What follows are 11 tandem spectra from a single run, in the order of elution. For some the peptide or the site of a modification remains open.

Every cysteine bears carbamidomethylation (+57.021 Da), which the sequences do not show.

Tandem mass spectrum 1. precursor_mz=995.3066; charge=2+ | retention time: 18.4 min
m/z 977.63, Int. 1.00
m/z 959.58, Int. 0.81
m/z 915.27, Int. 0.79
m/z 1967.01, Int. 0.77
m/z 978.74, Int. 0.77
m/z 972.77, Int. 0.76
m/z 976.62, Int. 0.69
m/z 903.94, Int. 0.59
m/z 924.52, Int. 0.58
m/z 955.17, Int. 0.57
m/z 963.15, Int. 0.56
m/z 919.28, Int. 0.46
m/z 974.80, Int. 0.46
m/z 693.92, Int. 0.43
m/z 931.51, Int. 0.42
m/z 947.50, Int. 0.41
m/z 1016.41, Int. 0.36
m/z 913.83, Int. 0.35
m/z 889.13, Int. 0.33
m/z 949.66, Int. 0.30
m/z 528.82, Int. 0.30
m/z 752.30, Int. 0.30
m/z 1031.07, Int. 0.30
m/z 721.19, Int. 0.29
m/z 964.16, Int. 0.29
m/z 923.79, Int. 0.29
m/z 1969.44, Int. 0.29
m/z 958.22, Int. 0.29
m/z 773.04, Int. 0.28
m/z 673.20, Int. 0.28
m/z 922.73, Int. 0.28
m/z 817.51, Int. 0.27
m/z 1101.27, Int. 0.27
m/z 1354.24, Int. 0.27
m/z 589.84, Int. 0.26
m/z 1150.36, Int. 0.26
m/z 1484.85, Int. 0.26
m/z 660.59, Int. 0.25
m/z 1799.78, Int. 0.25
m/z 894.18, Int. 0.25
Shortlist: no peptide assigned

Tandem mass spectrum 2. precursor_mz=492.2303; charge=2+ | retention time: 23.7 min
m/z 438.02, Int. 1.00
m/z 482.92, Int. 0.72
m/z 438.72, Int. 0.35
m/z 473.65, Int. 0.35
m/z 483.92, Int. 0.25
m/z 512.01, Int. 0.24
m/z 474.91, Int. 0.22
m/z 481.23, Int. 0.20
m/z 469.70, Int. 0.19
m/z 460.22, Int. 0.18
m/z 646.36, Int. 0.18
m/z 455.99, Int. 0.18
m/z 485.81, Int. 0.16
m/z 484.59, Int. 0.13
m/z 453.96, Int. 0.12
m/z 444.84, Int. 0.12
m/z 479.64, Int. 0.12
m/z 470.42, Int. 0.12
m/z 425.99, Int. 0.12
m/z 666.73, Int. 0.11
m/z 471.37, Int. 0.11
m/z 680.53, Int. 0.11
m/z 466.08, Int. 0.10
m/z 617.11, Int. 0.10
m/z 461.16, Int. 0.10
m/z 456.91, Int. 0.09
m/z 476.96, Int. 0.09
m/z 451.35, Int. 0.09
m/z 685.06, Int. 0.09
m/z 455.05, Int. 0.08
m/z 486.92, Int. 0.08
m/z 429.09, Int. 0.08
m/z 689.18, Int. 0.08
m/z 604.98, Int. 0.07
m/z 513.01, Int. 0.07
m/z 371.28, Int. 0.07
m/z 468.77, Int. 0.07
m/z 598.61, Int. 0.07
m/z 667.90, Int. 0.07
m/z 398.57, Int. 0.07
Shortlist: not identified

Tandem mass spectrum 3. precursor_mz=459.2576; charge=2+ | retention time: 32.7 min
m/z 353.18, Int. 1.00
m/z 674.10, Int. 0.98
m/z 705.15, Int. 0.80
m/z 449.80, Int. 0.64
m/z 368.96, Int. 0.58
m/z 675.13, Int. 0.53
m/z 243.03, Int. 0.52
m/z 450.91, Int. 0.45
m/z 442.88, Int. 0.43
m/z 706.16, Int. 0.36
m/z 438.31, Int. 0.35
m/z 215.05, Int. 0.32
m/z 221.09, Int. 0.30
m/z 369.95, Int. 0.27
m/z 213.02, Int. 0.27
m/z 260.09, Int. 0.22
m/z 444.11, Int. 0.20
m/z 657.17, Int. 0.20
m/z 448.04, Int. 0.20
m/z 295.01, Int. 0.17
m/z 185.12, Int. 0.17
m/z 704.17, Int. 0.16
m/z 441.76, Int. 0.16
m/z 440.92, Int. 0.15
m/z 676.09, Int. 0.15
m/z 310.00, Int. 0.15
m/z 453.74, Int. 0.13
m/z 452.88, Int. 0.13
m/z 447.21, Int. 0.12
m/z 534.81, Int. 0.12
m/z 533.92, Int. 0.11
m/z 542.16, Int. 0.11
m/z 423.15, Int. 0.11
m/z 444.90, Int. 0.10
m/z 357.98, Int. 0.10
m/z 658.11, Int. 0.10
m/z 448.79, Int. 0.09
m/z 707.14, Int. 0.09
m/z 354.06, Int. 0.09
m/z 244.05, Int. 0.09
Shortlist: no confident match

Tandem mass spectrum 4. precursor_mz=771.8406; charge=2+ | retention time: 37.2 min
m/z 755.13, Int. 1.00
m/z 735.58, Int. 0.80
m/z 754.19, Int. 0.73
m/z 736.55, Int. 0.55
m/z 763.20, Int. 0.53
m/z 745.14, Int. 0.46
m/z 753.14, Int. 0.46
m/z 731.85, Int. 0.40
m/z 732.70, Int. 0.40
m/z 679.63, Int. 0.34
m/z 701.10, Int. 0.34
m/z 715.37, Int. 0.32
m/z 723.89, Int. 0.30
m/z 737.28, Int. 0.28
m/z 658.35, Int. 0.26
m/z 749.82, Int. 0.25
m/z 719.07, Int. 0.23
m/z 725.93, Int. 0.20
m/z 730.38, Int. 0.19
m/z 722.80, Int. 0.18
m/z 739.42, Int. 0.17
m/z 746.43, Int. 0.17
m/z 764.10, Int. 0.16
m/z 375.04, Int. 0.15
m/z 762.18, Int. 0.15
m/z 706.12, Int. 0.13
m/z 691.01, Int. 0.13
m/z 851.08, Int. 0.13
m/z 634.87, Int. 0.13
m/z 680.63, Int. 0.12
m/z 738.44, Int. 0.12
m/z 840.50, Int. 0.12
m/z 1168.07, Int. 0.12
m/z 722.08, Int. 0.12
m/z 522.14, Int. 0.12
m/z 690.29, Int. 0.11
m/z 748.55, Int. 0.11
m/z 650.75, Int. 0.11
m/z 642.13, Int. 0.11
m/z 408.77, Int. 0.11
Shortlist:
* LNFSDDM(+15.99)ESNLNK [0.50]
Marked peaks: y11++ at 658.35, y12++ +N at 715.37, b3+ +LNF at 375.04, p-H2O++ at 763.20

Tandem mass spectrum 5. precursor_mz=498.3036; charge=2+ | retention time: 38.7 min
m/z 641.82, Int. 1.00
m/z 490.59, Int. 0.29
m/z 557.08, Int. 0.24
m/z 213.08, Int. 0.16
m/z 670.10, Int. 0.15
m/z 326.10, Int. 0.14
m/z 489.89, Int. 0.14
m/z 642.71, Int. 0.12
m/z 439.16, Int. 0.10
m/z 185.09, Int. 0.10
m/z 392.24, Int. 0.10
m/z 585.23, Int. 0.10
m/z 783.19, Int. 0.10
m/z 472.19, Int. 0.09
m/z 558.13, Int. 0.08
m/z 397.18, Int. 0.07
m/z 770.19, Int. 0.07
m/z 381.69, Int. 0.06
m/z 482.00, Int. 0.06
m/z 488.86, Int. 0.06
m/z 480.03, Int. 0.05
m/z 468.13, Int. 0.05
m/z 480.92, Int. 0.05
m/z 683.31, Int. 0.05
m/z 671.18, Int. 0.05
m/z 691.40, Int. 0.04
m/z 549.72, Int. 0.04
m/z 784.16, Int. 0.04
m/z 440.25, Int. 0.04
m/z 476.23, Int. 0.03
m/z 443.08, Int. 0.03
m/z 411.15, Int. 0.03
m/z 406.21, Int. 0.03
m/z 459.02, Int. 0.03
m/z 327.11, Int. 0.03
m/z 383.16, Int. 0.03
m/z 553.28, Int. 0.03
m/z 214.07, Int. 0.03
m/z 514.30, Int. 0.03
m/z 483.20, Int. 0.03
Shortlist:
* VLILGGGPNR [0.65]
Marked peaks: y4+ at 443.08, y6+ +GG at 557.08, y7+ +L at 670.10, y8+ +I at 783.19, y8++ at 392.24, b2+ +VL at 213.08, b3+ +I at 326.10, b4+ +L at 439.16, b6+ +GG at 553.28, a2+ at 185.09, a4+ at 411.15, b4+ M+1 at 440.25, y6+ M+1 at 558.13, y7+ M+1 at 671.18, y8+ M+1 at 784.16

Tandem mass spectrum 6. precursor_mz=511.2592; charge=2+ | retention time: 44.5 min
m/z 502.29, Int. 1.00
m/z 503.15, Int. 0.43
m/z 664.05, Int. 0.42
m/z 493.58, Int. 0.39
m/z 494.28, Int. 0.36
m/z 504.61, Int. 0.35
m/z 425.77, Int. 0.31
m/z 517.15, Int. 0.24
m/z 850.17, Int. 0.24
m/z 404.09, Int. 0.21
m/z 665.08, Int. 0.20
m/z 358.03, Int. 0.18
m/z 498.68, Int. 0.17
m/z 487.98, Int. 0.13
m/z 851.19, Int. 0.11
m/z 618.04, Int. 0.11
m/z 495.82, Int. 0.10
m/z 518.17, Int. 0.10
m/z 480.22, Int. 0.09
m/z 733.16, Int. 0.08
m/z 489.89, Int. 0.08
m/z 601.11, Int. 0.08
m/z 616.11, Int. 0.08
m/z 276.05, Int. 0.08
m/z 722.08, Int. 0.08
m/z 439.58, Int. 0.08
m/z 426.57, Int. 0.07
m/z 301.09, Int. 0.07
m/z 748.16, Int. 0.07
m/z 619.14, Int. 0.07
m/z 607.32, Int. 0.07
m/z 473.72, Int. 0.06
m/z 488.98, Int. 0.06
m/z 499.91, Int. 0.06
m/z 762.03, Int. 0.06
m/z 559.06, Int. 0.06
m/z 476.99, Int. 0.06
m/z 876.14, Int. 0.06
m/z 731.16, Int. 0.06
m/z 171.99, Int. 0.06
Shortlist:
* GNWFIQEK [0.80]
Marked peaks: y2+ +EK at 276.05, y3+ +Q at 404.09, y4+ +I at 517.15, y5+ +F at 664.05, y6+ +W at 850.17, y6++ at 425.77, b2+ +GN at 171.99, b3+ +W at 358.03, b5+ +FI at 618.04, y7-H2O++ at 473.72, b4-NH3+ at 487.98, b5-NH3+ at 601.11, p-H2O++ at 502.29, y4+ M+1 at 518.17, y5+ M+1 at 665.08, y6+ M+1 at 851.19

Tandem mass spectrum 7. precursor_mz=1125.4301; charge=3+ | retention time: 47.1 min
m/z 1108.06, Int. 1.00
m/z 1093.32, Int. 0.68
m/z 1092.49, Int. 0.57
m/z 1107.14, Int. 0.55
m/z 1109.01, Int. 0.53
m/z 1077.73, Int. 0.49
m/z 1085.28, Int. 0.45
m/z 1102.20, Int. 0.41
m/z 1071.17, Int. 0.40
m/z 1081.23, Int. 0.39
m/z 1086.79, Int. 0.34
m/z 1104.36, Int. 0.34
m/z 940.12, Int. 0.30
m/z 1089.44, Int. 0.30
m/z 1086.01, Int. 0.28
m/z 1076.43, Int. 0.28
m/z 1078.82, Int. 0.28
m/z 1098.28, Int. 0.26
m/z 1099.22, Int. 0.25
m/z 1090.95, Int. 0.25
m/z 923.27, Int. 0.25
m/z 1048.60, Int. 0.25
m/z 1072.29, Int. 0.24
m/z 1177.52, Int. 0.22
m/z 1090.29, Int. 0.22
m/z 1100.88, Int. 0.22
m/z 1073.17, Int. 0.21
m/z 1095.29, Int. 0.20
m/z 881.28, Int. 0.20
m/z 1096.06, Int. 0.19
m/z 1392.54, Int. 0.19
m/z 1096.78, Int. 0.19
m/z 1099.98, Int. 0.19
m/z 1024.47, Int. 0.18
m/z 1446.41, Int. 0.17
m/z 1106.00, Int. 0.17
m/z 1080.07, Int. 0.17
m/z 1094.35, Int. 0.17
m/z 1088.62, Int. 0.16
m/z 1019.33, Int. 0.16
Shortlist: unidentified

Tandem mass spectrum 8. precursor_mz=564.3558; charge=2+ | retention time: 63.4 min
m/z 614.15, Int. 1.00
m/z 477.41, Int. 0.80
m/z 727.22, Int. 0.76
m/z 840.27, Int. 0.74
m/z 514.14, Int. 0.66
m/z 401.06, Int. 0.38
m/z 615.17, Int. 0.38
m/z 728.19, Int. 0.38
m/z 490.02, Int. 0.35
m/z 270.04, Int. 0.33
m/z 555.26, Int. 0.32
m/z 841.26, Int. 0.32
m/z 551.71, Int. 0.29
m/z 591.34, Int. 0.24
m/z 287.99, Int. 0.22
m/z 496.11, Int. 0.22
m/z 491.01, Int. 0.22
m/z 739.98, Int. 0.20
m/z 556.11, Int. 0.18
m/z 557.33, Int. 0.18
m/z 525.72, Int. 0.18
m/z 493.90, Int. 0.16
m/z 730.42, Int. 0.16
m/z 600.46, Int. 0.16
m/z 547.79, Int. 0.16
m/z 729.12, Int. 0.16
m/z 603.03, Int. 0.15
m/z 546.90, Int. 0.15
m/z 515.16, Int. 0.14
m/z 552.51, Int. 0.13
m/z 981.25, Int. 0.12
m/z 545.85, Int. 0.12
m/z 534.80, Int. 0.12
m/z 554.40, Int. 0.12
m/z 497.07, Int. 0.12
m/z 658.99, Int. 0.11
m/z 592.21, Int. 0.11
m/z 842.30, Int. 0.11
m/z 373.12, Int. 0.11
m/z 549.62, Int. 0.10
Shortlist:
* SSIILPLSGLK [0.90]
Marked peaks: y6+ at 614.15, y7+ +L at 727.22, y8+ +I at 840.27, y9++ +I at 477.41, b3+ +SSI at 287.99, b4+ +I at 401.06, b5+ +L at 514.14, b3-H2O+ at 270.04, b5-H2O+ at 496.11, a4+ at 373.12, p-H2O++ at 555.26, b5+ M+1 at 515.16, y6+ M+1 at 615.17, y7+ M+1 at 728.19, y8+ M+1 at 841.26

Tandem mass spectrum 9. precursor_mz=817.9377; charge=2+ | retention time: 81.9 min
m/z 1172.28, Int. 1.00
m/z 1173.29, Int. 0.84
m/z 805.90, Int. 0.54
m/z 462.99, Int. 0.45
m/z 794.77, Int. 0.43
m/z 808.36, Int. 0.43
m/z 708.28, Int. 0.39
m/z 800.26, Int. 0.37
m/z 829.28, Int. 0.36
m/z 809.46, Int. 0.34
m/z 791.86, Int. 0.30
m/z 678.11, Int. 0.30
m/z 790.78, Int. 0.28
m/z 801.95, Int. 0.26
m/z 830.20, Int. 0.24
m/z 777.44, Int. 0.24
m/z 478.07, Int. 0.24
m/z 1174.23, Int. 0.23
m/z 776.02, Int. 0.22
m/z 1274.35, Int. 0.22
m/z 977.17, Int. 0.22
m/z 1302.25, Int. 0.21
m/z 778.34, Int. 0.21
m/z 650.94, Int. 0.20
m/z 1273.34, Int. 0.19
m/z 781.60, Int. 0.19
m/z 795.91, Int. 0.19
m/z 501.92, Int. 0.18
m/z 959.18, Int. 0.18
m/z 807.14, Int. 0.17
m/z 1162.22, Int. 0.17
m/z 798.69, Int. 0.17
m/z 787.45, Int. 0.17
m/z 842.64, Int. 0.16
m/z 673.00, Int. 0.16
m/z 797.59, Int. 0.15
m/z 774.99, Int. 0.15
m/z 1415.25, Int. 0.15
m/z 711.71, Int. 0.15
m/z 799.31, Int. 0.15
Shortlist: unassigned

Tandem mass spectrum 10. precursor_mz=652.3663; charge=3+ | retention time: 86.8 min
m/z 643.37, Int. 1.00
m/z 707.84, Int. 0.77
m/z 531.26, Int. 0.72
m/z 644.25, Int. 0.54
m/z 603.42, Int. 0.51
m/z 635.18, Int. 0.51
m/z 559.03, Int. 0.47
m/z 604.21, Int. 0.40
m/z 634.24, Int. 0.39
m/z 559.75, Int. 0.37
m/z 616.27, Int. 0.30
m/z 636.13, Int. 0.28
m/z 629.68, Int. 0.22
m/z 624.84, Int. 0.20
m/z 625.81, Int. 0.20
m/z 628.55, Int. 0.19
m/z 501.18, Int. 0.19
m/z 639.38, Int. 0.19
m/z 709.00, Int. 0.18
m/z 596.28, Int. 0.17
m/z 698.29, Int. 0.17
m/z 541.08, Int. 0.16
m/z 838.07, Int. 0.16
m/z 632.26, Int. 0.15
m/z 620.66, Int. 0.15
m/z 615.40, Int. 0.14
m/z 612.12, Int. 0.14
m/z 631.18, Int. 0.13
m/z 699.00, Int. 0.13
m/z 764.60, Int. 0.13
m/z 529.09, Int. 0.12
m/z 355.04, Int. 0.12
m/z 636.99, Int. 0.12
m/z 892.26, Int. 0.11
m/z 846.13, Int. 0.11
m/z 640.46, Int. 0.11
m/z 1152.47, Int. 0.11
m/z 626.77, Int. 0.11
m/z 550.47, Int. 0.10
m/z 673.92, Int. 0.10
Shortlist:
* LSLINPSLPQLQDFLEK [0.25]
Marked peaks: y7+ at 892.26, y9++ +PQ at 559.03, y10++ +L at 616.27, y12++ +PS at 707.84, y9-H2O++ at 550.47, y12-H2O++ at 699.00

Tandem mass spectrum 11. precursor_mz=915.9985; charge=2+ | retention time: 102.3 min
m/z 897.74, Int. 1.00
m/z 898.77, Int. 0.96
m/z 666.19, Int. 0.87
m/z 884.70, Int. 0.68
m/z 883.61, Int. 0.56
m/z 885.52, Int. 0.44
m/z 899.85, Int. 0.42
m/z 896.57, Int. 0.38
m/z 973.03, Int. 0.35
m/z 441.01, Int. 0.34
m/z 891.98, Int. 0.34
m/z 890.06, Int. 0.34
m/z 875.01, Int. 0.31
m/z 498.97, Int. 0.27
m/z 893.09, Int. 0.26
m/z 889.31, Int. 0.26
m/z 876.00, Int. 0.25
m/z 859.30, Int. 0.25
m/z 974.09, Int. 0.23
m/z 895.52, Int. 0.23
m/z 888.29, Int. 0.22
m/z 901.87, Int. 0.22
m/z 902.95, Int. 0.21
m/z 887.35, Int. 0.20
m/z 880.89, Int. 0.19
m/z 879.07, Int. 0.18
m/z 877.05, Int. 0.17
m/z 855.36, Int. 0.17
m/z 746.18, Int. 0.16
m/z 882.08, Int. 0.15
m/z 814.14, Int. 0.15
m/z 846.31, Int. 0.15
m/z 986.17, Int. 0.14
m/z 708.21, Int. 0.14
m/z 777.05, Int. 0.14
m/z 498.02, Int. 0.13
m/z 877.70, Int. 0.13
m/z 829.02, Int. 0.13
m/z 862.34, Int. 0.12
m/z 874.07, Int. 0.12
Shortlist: unassigned

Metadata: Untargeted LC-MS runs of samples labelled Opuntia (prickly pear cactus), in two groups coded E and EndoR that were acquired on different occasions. enzyme=trypsin. Fragmentation type: CID. MS2 resolution: low (0.5 m/z tolerance).